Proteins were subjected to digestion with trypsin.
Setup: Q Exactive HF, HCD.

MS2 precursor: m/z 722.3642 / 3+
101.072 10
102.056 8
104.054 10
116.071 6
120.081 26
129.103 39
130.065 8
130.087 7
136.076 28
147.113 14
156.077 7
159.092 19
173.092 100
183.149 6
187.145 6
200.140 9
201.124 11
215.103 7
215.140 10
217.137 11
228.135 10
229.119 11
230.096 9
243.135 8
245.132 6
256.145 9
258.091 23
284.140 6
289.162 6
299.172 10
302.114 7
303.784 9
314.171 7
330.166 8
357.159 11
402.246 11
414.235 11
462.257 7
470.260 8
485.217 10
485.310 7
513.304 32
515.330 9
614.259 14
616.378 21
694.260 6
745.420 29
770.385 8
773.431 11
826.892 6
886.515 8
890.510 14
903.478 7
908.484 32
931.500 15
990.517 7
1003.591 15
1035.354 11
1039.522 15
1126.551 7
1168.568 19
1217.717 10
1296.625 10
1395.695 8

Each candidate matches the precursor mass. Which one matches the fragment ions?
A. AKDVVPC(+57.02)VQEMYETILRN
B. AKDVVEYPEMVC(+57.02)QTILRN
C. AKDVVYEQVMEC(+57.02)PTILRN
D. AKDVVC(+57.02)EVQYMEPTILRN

A
Matched ions (b and y): 16 for A, 8 for B, 8 for C and 8 for D.

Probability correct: 0.99
Assigned peaks:
101.07,immonium Q
102.06,immonium E
104.05,immonium M
136.08,immonium Y
200.14,b2+
289.16,y2+
314.17,int(DVV)
357.16,int(VPC(+57.02))
402.25,y3+
414.24,b4+
485.22,int(PC(+57.02)VQ)
485.31,a5+
513.30,b5+
515.33,y4+
614.26,int(PC(+57.02)VQE)
616.38,y5+
745.42,y6+
770.39,b7+
826.89,y13++
908.48,y7+
1039.52,y8+
1126.55,b10+
1168.57,y9+
1296.63,y10+
1395.70,y11+